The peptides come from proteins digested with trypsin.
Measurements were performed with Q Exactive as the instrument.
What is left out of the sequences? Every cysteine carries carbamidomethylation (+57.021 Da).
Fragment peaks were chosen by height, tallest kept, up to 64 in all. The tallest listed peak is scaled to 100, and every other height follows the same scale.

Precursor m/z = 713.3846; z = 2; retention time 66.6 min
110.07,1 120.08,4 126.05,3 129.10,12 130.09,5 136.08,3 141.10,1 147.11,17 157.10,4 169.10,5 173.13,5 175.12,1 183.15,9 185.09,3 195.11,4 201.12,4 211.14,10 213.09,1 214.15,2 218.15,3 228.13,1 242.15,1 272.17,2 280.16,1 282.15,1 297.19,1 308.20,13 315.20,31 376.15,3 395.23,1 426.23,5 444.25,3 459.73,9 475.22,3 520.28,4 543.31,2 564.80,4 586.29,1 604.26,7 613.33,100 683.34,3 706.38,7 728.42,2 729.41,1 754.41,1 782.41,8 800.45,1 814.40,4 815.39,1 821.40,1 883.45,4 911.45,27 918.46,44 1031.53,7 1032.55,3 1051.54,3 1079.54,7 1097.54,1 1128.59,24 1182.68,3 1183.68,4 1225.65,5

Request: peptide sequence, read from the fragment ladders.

Converting the precursor at m/z 713.3846 (2+) to neutral mass gives 1424.755 Da.

y ladder (C-terminus first), start = water + proton (19.018):
y1 147.11: +128.09 = K
y2 218.15: +71.04 = A
y3 315.20: +97.05 = P
y4 444.25: +129.05 = E
y5 543.31: +99.06 = V
y6 706.38: +163.07 = Y
y7 821.40: +115.02 = D
y8 918.46: +97.06 = P
y9 1031.53: +113.07 = L/I
y10 1128.59: +97.06 = P
y11 1225.65: +97.06 = P
From the final y ion to the whole peptide (MH+): 200.11 = perhaps L/I + S, or T + V (order unknown)

In the b series, reading runs from the N-terminus and begins at a proton (1.007):
b2 201.12: +200.11 = perhaps L/I + S, or T + V (order unknown)
b4 395.23: +194.11 = perhaps P + P
b 883.45: +488.22 = unidentified residues

Together the steps give (200.11 Da)PPLPDYVEPAK, with each open stretch written as its mass. L is written for L/I.

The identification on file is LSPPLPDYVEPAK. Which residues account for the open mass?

200.11 Da is LS, whose residues add up to 200.116.
Whole peptide: calculated 1424.755 Da, measured 1424.755.

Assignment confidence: near certain
Peak assignments: y11++ 613.33, y8 918.46, y3 315.20, y10 1128.59, y1 147.11, int. PPL 308.20, y1-H2O 129.10, int. PL 211.14, int. PL-CO 183.15, y8++ 459.73, int. PDYVE 604.26, y9 1031.53, y6 706.38, y1-NH3 130.09, int. PA 169.10, a2 173.13, y11 1225.65, y4-H2O 426.23, int. PPLPD 520.28, y10++ 564.80, int. PP 195.11, b2 201.12, int. SP-CO 157.10, b8 883.45, int. PPLPDY 683.34, Imm-Y 136.08, y2 218.15, int. SP 185.09, int. PDYV 475.22, int. PDY 376.15, y4 444.25, y5 543.31, y3-H2O 297.19, int. PA-CO 141.10, int. PD 213.09, b4 395.23, y7 821.40, b3-H2O 280.16, int. SPP 282.15